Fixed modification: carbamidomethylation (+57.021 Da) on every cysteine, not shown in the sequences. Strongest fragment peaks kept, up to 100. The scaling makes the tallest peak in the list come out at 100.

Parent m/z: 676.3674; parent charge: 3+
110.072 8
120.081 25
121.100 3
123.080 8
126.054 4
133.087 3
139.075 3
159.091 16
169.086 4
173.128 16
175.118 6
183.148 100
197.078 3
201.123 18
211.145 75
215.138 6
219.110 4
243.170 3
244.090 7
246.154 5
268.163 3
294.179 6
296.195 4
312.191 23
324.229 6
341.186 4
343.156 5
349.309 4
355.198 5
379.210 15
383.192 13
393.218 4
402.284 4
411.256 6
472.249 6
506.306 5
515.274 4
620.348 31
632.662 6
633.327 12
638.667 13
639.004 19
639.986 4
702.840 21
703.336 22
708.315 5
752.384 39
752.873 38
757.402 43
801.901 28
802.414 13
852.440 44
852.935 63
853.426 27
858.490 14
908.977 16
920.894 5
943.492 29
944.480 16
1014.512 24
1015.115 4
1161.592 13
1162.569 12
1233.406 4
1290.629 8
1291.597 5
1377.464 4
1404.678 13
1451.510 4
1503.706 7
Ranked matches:
1. LPITVVNEFAWHNLFAR (prob. 99%)
Modified residues: none
Theoretical neutral mass: 2026.0789 Da
Precursor error: +0.7 ppm
Intensity explained: 79%
Stretches of unproven order: none
Labelled peaks: H immonium (110.072), F immonium (120.081), W immonium (159.091), internal TV-CO (173.128), y1 (175.118), a2 (183.148), internal TV (201.123), b2 (211.145), internal IT (215.138), internal FA (219.110), internal NE (244.090), y2 (246.154), internal PIT-H2O (294.179), internal PIT (312.191), b3 (324.229), y6++ (379.210), y3 (393.218), internal PITV (411.256), y7++ (472.249), y4 (506.306), y5 (620.348), y16+++ (638.667), y16+++ 13C (639.004), y11++ (702.840), y11++ 13C (703.336), y12++ (752.384), b13-NH3++ (752.873), y6 (757.402), y13++ (801.901), y14++ (852.440), y14++ 13C (852.935), y15++ (908.977), y7 (943.492), y8 (1014.512), y9 (1161.592), y10 (1290.629), y11 (1404.678)

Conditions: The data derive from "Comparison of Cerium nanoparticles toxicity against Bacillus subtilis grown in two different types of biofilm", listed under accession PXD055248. Species of origin: Bacillus subtilis. Conditions of this sample: strain: NCIB3610. enzyme=trypsin. Mass spectrometer: Q Exactive.